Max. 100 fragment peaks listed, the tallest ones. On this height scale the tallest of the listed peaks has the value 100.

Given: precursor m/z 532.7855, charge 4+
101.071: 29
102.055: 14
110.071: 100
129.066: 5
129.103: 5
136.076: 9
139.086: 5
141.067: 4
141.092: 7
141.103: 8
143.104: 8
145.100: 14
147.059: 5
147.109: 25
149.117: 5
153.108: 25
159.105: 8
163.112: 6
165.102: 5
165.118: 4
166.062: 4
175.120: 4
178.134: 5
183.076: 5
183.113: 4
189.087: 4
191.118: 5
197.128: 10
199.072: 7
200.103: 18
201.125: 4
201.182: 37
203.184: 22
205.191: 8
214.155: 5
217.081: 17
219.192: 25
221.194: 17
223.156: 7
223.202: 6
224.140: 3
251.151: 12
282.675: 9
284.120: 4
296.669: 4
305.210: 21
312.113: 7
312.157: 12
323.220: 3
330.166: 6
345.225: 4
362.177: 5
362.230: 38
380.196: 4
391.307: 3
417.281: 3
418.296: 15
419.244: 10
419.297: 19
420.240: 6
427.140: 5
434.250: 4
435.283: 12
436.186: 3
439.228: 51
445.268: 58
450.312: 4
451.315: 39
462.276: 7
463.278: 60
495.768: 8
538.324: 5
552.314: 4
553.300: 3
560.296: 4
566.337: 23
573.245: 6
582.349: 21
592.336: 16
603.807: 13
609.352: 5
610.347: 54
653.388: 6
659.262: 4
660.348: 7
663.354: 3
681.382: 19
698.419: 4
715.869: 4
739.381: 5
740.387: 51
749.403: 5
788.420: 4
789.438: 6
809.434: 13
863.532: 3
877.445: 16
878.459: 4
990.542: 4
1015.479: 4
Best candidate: [iTRAQ8plex]-GTFAQLSELHC[Propionamide]DK[iTRAQ8plex]
Conf.: probable
Other candidates: none found
Modified residues: an iTRAQ 8-plex tag on the N-terminus, propionamide on C11 and an iTRAQ 8-plex tag on K13; Calculated mass: 2127.1244 Da; Explained intensity: 61%; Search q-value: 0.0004; Order taken from the database: none
Fragment ions:
y1 +K[iTRAQ8plex] 451.315
y2 +D 566.337
y3 +C[Propionamide] 740.387
y4 +H 877.445
y4²⁺ 439.228
y5 +L 990.542
y5²⁺ 495.768
y6²⁺ +E 560.296
y7²⁺ +S 603.807
y8²⁺ +L 660.348
b1 +[iTRAQ8plex]-G 362.230
b2 +T 463.278
b3 +F 610.347
b4 +A 681.382
b5 +Q 809.434
y3-NH3²⁺ 362.177
y9-NH3²⁺ 715.869
b2-H2O 445.268
b3-H2O 592.336
a2 435.283
a3 582.349
a4 653.388
int. SE-CO 189.087
int. SE-H2O 199.072
int. AQ 200.103
int. SE 217.081
int. LH-CO 223.156
int. LH 251.151
int. HC[Propionamide] 312.113
int. LSE 330.166
int. HC[Propionamide]D 427.140
Q immonium 101.071
E immonium 102.055
H immonium 110.071
whole tag 305.210

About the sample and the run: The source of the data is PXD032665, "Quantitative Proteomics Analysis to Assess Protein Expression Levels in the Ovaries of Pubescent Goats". The sample was prepared from Capra hircus. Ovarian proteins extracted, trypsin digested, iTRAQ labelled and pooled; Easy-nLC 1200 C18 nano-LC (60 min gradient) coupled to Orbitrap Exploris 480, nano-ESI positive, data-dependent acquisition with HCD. Experimental condition: strain: Anhui white goat; material: ovary; itraq mix: prepubertal and pubertal ovaries. Protease for the digest: trypsin.